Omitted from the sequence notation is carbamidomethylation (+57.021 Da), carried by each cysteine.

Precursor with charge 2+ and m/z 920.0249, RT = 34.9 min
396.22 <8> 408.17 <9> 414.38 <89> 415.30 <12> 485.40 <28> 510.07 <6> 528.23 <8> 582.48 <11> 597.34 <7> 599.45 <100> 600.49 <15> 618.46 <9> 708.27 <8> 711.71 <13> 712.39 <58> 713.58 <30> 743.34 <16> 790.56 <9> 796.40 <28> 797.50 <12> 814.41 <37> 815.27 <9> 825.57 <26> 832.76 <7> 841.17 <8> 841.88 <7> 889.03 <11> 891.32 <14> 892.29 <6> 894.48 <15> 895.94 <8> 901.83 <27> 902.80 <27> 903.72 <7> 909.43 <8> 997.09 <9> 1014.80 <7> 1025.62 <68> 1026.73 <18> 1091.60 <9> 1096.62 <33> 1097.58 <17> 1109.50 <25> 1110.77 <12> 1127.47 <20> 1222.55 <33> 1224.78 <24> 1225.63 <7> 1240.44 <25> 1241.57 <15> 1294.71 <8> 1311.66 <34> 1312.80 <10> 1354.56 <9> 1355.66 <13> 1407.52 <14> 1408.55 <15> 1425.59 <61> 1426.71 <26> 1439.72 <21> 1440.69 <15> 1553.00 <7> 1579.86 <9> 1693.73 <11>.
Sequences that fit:
1. SAGAIQSQAISLINAPGIK, probability 99%
Modified residues: none | Molecular formula: C80H139N23O26 | Precursor error: +4.9 ppm | Share of listed intensity explained: 79% | Protein: Thioredoxin, putative (Tb04.1H19.870, Q584E2) | Organism: Trypanosoma brucei | Precursor neutral mass: 1838.035 Da
Peak identities: 414.38: y_4, 485.40: y_5 +A, 599.45: y_6 +N, 712.39: y_7 +I, 825.57: y_8 +L, 1025.62: y_10 +IS, 1096.62: y_11 +A, 1224.78: y_12 +Q, 1311.66: y_13 +S, 1439.72: y_14 +Q, 1553.00: y_15 +I, 841.17: y_17^2 +GA, 528.23: b_6, 743.34: b_8 +SQ, 814.41: b_9 +A, 1127.47: b_12 +ISL, 1240.44: b_13 +I, 1354.56: b_14 +N, 1425.59: b_15 +A, 1579.86: b_17 +PG, 396.22: y_4-18, 894.48: y_9-18, 1294.71: y_13-17, 510.07: b_6-18, 597.34: b_7-18, 796.40: b_9-18, 909.43: b_10-18, 1109.50: b_12-18, 1222.55: b_13-18, 415.30: y_4 M+1, 600.49: y_6 M+1, 713.58: y_7 M+1, 797.50: b_9-18 M+1, 815.27: b_9 M+1, 1026.73: y_10 M+1, 1097.58: y_11 M+1, 1225.63: y_12 M+1, 1241.57: b_13 M+1, 1312.80: y_13 M+1, 1426.71: b_15 M+1, 1440.69: y_14 M+1

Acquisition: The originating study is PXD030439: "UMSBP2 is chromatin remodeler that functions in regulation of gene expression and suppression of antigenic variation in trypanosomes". The sample comes from Trypanosoma brucei. Cell lysate passed over TbUMSBP2 affinity column; high-salt eluates separated by SDS-PAGE, bands excised and trypsin-digested; peptides analysed by LC-MS/MS on LTQ Orbitrap. Sample details: material: cell lysate; treatment: affinity pull-down with TbUMSBP2 bait; extract: high-salt eluate, SDS-PAGE gel band, tryptic digest. Proteins were subjected to digestion with trypsin. Fragment spectra were generated by CID and measured on LTQ Orbitrap. Fragments were measured at unit resolution, so match them within 0.5 m/z.